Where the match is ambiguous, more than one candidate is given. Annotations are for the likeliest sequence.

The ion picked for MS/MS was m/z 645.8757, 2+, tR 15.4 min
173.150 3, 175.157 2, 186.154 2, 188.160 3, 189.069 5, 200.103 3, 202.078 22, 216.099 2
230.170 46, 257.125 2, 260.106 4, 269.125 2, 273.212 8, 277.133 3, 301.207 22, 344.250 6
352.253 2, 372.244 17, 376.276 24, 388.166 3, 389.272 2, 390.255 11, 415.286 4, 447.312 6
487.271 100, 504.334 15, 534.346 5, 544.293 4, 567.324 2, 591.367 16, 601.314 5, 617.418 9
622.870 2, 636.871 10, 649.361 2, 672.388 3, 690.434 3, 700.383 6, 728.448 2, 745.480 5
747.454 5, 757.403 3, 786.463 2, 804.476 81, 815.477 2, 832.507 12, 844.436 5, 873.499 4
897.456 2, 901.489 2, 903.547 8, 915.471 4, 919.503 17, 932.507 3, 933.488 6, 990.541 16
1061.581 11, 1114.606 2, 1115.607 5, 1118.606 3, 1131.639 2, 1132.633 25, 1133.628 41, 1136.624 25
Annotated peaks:
b3	487.271
y7	804.476
tag ion	230.170
y1	376.276
b1	301.207
y8	919.503
b2	372.244
y4	591.367
y9	990.541
prec-H2O 2+	636.871
a1	273.212
a2	344.250
y2	447.312
b6	700.383
y6	747.454
y3	534.346
b8	844.436
b5	601.314
b9	915.471
b4	544.293
a6	672.388
y5	690.434
b7	757.403
y7-H2O	786.463
b9-H2O	897.456
internal GSA	216.099
y8-H2O	901.489
Suggested sequence: (tmt)-AAN(deam)GGVGSAK(tmt) (high)
Modifications: a TMT 6/10/11-plex tag on the N-terminus, deamidation on N3 and a TMT 6/10/11-plex tag on K10; Calculated mass: 1289.7345 Da; Explained intensity: 62%; Neutral mass: 1289.737 Da

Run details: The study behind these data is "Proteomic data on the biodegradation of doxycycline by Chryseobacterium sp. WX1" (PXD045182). In terms of species, the sample is from Chryseobacterium sp. P567. The protease used was trypsin. Fragment spectra were generated by HCD and measured on Orbitrap Exploris 480.